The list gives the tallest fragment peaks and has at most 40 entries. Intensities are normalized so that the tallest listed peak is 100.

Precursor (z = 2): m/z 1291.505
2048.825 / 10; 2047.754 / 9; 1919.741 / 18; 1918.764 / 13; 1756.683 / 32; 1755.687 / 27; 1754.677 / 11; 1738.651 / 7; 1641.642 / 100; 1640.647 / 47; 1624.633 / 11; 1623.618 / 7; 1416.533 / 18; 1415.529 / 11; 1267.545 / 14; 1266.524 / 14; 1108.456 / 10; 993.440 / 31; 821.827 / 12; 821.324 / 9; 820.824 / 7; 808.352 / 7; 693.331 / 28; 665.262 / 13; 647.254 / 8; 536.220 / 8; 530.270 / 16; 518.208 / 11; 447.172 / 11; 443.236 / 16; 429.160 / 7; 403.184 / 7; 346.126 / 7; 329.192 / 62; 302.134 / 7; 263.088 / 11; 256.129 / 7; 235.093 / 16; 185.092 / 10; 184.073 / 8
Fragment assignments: 329.192 is y3; 1640.647 is y15; 993.440 is y9; 693.331 is y6; 1416.533 is y13 13C; 443.236 is y4; 530.270 is y5; 235.093 is a2; 1266.524 is y12; 665.262 is b6; 821.827 is y15++ 13C2; 1415.529 is y13; 447.172 is b4-H2O; 263.088 is b2; 1754.677 is y16; 1624.633 is y15-NH3 13C; 518.208 is b5-H2O; 1108.456 is y10; 821.324 is y15++ 13C; 647.254 is b6-H2O; 536.220 is b5; 346.126 is b3-H2O; 808.352 is y7; 1623.618 is y15-NH3; 820.824 is y15++; 302.134 is int. TAE; 403.184 is int. TTAE
Sequence: C[Methylthio]ITTAEYNPQC[Methylthio]GTDGQDYSNPGR
Match probability: 0.99
Alternative assignments: none close
Elemental formula: C103H156N30O40S4
Theoretical neutral mass: 2580.9978 Da
Explained intensity: 61%
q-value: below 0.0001
Neutral mass: 2580.995 Da
Residues whose order the peaks leave open: C1-I2, T3-A5, P9-Q10, G12-T13, G15-Q16, P21-R23

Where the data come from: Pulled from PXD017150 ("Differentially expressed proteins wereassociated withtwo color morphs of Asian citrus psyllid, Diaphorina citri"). Species sampled: Diaphorina citri. Enzymatic digestion was performed using trypsin. Mass spectrometer: Q Exactive.